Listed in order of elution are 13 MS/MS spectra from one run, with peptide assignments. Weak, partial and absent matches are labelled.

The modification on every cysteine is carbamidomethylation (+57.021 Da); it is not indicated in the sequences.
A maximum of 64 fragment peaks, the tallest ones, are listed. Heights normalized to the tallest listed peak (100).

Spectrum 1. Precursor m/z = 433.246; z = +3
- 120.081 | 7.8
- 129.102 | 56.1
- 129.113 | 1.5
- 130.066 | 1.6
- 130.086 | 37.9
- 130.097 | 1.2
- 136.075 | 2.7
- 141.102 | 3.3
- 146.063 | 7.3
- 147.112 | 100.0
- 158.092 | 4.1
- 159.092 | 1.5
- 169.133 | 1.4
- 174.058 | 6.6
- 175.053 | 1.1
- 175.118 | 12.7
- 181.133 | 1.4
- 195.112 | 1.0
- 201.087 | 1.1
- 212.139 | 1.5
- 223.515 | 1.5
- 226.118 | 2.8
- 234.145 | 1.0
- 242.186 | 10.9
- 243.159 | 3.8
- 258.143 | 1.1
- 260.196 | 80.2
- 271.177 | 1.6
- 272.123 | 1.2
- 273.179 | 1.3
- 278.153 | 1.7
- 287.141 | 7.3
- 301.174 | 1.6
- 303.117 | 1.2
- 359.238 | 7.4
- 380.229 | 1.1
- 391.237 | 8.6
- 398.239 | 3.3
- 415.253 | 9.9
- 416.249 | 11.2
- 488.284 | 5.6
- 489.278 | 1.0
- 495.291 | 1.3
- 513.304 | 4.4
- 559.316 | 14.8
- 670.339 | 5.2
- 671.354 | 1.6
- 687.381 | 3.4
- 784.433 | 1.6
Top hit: unassigned

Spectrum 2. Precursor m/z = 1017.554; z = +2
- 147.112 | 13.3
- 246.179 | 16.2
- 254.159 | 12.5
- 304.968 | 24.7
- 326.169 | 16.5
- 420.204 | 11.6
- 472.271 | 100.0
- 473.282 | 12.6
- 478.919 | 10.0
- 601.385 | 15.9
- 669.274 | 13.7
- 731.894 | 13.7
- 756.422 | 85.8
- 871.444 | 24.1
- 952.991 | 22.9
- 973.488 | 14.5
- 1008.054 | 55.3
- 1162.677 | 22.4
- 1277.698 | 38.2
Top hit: RPLRPQVVTDDGQVPEVK as its M+1 isotope
Est. probability: 90%
Annotation: 147.112 -> y1; 246.179 -> y2; 472.271 -> y4; 756.422 -> y7; 871.444 -> y8; 254.159 -> b2; 1162.677 -> b10; 1277.698 -> b11; 731.894 -> b13^2; 1008.054 -> p-18^2; 326.169 -> internal-VPE

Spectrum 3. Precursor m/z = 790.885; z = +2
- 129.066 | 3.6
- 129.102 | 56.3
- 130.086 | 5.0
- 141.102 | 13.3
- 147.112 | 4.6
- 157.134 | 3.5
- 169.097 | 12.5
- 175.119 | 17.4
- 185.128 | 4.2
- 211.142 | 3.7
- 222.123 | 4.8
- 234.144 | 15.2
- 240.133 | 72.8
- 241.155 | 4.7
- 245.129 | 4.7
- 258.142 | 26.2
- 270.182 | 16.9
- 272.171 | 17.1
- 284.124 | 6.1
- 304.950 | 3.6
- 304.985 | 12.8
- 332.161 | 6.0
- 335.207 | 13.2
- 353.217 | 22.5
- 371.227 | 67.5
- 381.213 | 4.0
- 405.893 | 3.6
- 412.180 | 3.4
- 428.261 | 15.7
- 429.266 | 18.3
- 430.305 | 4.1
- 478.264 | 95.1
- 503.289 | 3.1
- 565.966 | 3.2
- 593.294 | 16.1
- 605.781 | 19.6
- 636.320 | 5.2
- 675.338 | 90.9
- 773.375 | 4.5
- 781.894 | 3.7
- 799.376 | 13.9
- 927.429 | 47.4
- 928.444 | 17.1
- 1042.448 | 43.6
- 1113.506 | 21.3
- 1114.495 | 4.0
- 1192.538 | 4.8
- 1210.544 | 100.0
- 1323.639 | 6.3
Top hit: EKLPAN(+0.98)QYTWSSR
Est. probability: 99%
Annotation: 175.119 -> y1; 636.320 -> y5; 799.376 -> y6; 927.429 -> y7; 1042.448 -> y8; 1113.506 -> y9; 1210.544 -> y10; 605.781 -> y10^2; 1323.639 -> y11; 258.142 -> b2; 371.227 -> b3; 245.129 -> y2-17; 332.161 -> y3-17; 1192.538 -> y10-18; 240.133 -> b2-18; 353.217 -> b3-18; 928.444 -> b8-17; 781.894 -> p-18^2; 141.102 -> internal-PA-28; 169.097 -> internal-PA; 211.142 -> internal-LP; 284.124 -> internal-PAN(+0.98); 412.180 -> internal-PAN(+0.98)Q

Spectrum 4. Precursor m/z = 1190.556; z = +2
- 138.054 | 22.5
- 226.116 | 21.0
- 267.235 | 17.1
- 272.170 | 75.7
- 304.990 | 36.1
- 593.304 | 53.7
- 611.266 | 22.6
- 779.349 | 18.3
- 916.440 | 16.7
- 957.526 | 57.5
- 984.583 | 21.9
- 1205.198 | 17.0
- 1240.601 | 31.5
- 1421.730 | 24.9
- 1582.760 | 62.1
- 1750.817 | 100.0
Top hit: MGPQGSAPAPSSAPLNHGEPSSFR as its M+1 isotope
Est. probability: 60%
Other possibilities: something unlisted (confidence 40%)
Annotation: 593.304 -> y5; 916.440 -> y8; 1240.601 -> y11; 1582.760 -> y15; 1750.817 -> y17; 611.266 -> b7-18; 779.349 -> b9-18

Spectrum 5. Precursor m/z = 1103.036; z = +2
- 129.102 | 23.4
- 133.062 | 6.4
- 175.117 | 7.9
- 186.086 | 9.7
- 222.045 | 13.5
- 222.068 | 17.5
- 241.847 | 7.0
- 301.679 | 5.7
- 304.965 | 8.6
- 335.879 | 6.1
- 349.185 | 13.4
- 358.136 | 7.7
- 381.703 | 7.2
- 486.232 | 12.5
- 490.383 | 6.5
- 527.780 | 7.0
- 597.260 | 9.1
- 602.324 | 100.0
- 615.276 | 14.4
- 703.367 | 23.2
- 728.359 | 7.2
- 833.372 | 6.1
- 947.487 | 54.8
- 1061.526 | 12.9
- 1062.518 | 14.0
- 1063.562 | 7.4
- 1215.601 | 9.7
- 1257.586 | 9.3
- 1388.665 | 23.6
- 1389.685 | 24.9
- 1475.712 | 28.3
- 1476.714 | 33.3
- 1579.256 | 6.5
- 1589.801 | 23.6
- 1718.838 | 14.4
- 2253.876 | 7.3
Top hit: NAGDKEISGGNVNPFTPGVSSR as its M+2 isotope
Est. probability: 85%
Other possibilities: NAGDKEISGGNVN(+0.98)PFTPGVSSR as its M+1 isotope (confidence 10%)
A deamidated peptide is hard to tell from a heavier isotope of the unmodified one.
Annotation for the leading candidate: 175.117 -> y1; 349.185 -> y3; 602.324 -> y6; 703.367 -> y7; 947.487 -> y9; 1061.526 -> y10; 1388.665 -> y14; 1475.712 -> y15; 186.086 -> b2; 358.136 -> b4; 486.232 -> b5; 615.276 -> b6; 728.359 -> b7; 597.260 -> b6-18; 1476.714 -> y15 iso1

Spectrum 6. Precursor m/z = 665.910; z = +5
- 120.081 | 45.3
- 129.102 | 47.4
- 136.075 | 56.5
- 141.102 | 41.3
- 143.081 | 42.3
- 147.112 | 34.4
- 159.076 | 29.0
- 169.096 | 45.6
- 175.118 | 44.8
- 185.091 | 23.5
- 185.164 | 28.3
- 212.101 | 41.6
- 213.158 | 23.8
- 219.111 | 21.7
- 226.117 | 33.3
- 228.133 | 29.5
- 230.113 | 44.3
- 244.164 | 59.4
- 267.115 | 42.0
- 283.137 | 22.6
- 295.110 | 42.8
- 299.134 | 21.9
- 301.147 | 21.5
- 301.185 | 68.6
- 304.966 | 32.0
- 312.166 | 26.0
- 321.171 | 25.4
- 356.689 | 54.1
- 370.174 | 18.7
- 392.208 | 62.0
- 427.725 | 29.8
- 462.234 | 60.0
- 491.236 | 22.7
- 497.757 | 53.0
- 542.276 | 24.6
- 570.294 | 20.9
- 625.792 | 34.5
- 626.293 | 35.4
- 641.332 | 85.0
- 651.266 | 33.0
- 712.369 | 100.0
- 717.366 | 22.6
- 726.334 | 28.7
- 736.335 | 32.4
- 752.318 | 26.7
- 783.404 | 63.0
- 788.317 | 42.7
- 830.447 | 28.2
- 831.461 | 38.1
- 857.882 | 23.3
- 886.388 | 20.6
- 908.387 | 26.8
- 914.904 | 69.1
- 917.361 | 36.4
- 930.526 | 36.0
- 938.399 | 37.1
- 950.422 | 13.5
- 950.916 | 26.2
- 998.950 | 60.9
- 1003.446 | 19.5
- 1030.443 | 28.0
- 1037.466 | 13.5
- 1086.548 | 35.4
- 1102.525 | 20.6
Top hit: RPAASSAAAASAAASSPAGGGGEAQELLEHCGVCR as its M+1 isotope
Est. probability: 99%
Annotation: 175.118 -> y1; 491.236 -> y4; 651.266 -> y5; 788.317 -> y6; 917.361 -> y7; 1030.443 -> y8; 736.335 -> y12^2; 857.882 -> y15^2; 886.388 -> y16^2; 914.904 -> y17^2; 950.422 -> y18^2; 998.950 -> y19^2; 570.294 -> b6; 641.332 -> b7; 321.171 -> b7^2; 712.369 -> b8; 356.689 -> b8^2; 783.404 -> b9; 392.208 -> b9^2; 427.725 -> b10^2; 542.276 -> b13^2; 312.166 -> b7-18^2; 462.234 -> b11-18^2; 497.757 -> b12-18^2; 141.102 -> internal-PA-28; 143.081 -> internal-AA; 159.076 -> internal-AS; 169.096 -> internal-PA; 185.091 -> internal-SP; 212.101 -> internal-AAS-18; 226.117 -> internal-PAG; 230.113 -> internal-AAS; 283.137 -> internal-PAGG; 301.147 -> internal-SAAA; 950.916 -> y18^2 iso1

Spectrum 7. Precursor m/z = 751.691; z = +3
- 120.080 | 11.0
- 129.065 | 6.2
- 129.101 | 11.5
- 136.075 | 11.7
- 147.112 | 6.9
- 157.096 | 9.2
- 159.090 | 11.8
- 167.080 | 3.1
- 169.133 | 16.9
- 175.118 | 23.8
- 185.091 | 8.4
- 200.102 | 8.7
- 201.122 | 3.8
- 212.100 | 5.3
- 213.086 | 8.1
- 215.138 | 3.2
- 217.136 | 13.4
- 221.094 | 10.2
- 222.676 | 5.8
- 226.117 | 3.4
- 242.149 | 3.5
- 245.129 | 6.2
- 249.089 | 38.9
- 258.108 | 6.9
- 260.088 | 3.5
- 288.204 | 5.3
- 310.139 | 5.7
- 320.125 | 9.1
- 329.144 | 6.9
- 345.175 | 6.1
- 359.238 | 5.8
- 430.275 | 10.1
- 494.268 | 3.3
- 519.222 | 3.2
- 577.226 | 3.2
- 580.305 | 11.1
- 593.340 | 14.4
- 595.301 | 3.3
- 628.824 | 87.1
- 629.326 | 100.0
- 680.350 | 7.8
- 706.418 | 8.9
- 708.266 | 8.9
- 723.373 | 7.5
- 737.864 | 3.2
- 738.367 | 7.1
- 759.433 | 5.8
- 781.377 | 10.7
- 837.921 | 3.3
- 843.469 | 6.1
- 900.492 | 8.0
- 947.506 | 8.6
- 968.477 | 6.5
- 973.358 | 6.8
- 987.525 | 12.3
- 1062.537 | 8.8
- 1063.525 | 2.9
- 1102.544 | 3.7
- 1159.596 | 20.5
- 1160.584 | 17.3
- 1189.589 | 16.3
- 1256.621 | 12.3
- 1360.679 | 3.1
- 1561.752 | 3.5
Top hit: M(+15.99)TAQELSN(+0.98)GISDSGHLYAALR as its M+2 isotope
Est. probability: 90%
Annotation: 175.118 -> y1; 288.204 -> y2; 359.238 -> y3; 430.275 -> y4; 593.340 -> y5; 706.418 -> y6; 843.469 -> y7; 900.492 -> y8; 987.525 -> y9; 494.268 -> y9^2; 1189.589 -> y11; 595.301 -> y11^2; 680.350 -> y13^2; 737.864 -> y14^2; 1561.752 -> y15; 781.377 -> y15^2; 837.921 -> y16^2; 249.089 -> b2; 320.125 -> b3; 577.226 -> b5; 185.091 -> b2-64; 221.094 -> a2; 260.088 -> internal-SN(+0.98)G; 329.144 -> internal-AQE; 136.075 -> Imm-Y; 738.367 -> y14^2 iso1

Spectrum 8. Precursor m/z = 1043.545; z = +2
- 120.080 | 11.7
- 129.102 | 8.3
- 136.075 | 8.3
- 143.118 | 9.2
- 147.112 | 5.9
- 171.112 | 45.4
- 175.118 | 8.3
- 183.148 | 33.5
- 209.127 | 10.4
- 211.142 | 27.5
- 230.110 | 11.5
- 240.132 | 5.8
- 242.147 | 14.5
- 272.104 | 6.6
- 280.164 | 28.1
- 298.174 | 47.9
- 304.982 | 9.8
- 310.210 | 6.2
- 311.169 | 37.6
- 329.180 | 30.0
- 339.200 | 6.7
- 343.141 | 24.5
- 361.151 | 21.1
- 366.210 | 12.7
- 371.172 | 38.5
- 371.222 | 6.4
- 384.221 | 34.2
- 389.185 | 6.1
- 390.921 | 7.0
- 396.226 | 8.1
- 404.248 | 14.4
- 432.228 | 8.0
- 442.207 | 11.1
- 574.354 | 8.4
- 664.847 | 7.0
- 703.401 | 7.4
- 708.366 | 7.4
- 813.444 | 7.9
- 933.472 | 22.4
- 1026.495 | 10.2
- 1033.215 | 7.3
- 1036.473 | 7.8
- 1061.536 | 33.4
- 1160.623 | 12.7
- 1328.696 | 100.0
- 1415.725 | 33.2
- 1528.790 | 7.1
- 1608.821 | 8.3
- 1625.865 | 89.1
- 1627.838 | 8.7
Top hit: VAASMPLSPAVQTEEAVGTVK as its M+1 isotope
Est. probability: 99%
Annotation: 147.112 -> y1; 404.248 -> y4; 574.354 -> y6; 703.401 -> y7; 933.472 -> y9; 1061.536 -> y10; 1160.623 -> y11; 1328.696 -> y13; 664.847 -> y13^2; 1415.725 -> y14; 708.366 -> y14^2; 1528.790 -> y15; 1625.865 -> y16; 813.444 -> y16^2; 171.112 -> b2; 242.147 -> b3; 329.180 -> b4; 129.102 -> y1-18; 1608.821 -> y16-17; 311.169 -> b4-18; 442.207 -> b5-18; 143.118 -> a2; 183.148 -> internal-PL-28; 211.142 -> internal-PL; 230.110 -> internal-QT; 280.164 -> internal-PLS-18; 298.174 -> internal-PLS; 361.151 -> internal-AASM

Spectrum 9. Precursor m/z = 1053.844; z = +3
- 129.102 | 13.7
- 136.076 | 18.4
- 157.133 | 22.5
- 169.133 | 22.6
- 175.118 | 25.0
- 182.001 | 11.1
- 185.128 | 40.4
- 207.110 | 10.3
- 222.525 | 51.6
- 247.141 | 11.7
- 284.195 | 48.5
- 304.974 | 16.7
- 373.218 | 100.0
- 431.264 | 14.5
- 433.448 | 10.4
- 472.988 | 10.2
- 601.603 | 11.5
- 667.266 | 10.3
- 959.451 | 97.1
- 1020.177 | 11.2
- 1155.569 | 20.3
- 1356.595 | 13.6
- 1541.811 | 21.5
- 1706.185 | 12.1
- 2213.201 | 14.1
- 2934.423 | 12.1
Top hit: ALVFLSNQDGQKDPASEGSGPVPMTAADPTR as its M+3 isotope
Est. probability: 60%
Other possibilities: something unlisted (confidence 40%)
Annotation: 175.118 -> y1; 373.218 -> y3; 959.451 -> y9; 1155.569 -> y11; 185.128 -> b2; 284.195 -> b3; 431.264 -> b4; 157.133 -> a2; 247.141 -> internal-VF

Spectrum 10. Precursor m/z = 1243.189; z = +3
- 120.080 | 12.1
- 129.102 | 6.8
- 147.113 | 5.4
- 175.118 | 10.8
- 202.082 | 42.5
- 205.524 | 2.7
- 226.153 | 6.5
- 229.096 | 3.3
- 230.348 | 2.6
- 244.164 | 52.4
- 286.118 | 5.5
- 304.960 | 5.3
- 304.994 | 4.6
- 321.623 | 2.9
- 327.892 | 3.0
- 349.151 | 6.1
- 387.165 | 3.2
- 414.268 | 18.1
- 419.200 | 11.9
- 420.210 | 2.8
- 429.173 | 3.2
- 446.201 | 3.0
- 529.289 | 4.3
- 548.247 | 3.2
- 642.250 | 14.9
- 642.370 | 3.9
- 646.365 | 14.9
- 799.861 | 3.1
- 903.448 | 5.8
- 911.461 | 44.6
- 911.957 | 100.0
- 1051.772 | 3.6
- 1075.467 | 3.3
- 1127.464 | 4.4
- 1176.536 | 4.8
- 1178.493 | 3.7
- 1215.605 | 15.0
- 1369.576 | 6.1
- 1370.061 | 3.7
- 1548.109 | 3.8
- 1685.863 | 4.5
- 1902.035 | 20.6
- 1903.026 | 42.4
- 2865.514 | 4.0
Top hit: SNFPMGPGSDGPMGGMGGMEPHHMN(+0.98)GSLGSGDIDGLPK as its M+1 isotope
Est. probability: 90%
Annotation: 147.113 -> y1; 244.164 -> y2; 414.268 -> y4; 529.289 -> y5; 642.370 -> y6; 1215.605 -> y13; 799.861 -> y16^2; 1075.467 -> y21^2; 202.082 -> b2; 349.151 -> b3; 446.201 -> b4; 129.102 -> y1-18; 226.153 -> y2-18; 429.173 -> b4-17; 1127.464 -> b12-17; 286.118 -> internal-PMG; 120.080 -> Imm-F

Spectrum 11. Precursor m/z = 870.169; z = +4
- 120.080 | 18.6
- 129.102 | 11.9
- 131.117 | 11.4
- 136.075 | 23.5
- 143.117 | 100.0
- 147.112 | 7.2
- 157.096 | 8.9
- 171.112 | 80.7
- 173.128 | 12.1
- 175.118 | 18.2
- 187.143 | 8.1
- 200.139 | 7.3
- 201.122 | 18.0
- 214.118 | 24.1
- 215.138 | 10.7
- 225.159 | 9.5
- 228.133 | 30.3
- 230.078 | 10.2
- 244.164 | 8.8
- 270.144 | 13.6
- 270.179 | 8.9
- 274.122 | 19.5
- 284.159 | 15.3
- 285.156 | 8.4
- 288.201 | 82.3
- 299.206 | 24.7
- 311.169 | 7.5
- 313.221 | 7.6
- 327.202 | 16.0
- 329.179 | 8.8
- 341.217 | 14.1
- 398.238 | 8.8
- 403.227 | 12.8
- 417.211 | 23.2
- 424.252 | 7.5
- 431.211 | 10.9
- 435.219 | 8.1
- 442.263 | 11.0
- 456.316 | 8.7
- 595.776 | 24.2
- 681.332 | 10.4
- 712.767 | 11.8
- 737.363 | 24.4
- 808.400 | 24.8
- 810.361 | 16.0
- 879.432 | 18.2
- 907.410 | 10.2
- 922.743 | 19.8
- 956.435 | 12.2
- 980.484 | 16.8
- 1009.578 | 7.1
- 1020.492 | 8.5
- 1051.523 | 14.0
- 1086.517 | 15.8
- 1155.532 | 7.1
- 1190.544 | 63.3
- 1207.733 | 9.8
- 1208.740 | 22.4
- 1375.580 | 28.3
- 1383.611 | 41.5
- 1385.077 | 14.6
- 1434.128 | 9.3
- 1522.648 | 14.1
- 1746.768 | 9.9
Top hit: AVVGGLLTPEDDHSLLISHFCEYLEYDDIR as its M+1 isotope
Est. probability: 99%
Annotation: 175.118 -> y1; 288.201 -> y2; 403.227 -> y3; 810.361 -> y6; 1086.517 -> y8; 1375.580 -> y10; 1522.648 -> y11; 1155.532 -> y18^2; 1383.611 -> y22^2; 922.743 -> y22^3; 1434.128 -> y23^2; 956.435 -> y23^3; 171.112 -> b2; 270.179 -> b3; 327.202 -> b4; 143.117 -> a2; 299.206 -> a4; 129.102 -> internal-VG-28; 157.096 -> internal-VG; 173.128 -> internal-SL-28; 187.143 -> internal-LT-28; 201.122 -> internal-SL; 214.118 -> internal-VGG; 215.138 -> internal-LT; 228.133 -> internal-GGL; 341.217 -> internal-GGLL; 120.080 -> Imm-F; 136.075 -> Imm-Y

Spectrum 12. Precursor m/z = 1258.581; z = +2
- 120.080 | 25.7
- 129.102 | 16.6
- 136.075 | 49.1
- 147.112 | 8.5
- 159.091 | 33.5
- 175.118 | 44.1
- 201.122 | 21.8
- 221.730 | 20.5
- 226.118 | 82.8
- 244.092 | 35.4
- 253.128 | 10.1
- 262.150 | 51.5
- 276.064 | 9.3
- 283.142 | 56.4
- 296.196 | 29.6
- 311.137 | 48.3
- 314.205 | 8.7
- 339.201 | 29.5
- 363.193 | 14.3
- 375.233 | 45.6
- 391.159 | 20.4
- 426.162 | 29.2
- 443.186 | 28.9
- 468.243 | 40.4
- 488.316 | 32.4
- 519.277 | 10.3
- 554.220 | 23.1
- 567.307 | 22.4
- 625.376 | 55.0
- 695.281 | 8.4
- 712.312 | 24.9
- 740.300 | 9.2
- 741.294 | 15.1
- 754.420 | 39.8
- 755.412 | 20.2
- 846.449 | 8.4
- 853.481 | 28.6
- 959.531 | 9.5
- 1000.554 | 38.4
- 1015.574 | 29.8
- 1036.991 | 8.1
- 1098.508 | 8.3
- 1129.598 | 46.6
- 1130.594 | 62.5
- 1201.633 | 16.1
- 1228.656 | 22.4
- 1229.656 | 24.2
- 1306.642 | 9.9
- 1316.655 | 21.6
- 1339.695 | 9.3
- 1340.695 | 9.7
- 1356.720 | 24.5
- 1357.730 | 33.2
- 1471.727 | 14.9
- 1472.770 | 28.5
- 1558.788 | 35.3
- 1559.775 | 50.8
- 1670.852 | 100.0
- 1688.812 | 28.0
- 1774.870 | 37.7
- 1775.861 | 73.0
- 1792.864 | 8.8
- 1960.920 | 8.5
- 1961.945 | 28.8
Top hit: YFDQWSESDQVEFVEHLISR as its M+2 isotope
Est. probability: 99%
Annotation: 175.118 -> y1; 262.150 -> y2; 375.233 -> y3; 488.316 -> y4; 625.376 -> y5; 754.420 -> y6; 853.481 -> y7; 1000.554 -> y8; 1129.598 -> y9; 1228.656 -> y10; 1356.720 -> y11; 1471.727 -> y12; 1558.788 -> y13; 1774.870 -> y15; 1960.920 -> y16; 311.137 -> b2; 426.162 -> b3; 554.220 -> b4; 740.300 -> b5; 1339.695 -> y11-17; 283.142 -> a2; 201.122 -> internal-IS; 244.092 -> internal-DQ; 296.196 -> internal-LIS-18; 314.205 -> internal-LIS; 391.159 -> internal-FDQ; 120.080 -> Imm-F; 136.075 -> Imm-Y; 159.091 -> Imm-W; 1130.594 -> y9 iso1; 1229.656 -> y10 iso1; 1340.695 -> y11-17 iso1; 1357.730 -> y11 iso1; 1775.861 -> y15 iso1

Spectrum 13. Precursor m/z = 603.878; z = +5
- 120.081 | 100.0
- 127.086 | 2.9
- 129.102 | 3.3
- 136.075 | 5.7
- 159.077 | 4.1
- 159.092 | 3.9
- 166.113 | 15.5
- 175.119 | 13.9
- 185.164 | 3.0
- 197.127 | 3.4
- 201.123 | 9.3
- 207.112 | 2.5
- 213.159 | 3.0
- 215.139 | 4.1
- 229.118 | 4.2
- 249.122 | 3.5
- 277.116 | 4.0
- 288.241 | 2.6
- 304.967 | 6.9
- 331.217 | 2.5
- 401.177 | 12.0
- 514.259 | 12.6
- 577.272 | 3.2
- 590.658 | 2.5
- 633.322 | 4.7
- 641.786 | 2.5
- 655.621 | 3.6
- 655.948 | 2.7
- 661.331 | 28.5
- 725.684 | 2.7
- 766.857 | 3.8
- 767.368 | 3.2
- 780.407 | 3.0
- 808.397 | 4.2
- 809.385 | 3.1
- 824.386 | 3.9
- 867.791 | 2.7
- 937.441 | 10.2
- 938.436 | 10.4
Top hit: ERDLFFELDAMDHLESFIAECDRR as its M+1 isotope
Est. probability: 99%
Annotation: 175.119 -> y1; 331.217 -> y2; 166.113 -> y2^2; 577.272 -> y9^2; 641.786 -> y10^2; 766.857 -> y12^2; 824.386 -> y13^2; 655.621 -> y16^3; 401.177 -> b3; 514.259 -> b4; 661.331 -> b5; 808.397 -> b6; 937.441 -> b7; 249.122 -> b4-17^2; 780.407 -> a6; 201.123 -> internal-DL-28; 229.118 -> internal-DL; 277.116 -> internal-FE; 120.081 -> Imm-F; 938.436 -> b7 iso1

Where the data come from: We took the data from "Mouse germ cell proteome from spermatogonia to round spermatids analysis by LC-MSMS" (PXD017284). Sample organism: Mus musculus. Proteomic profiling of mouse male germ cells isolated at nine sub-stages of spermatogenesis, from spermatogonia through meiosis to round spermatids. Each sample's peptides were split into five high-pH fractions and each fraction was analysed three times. Experimental condition: material: male germ cells; fraction: fraction 2. enzyme=trypsin. Precursors were fragmented using HCD; instrument: Q Exactive HF.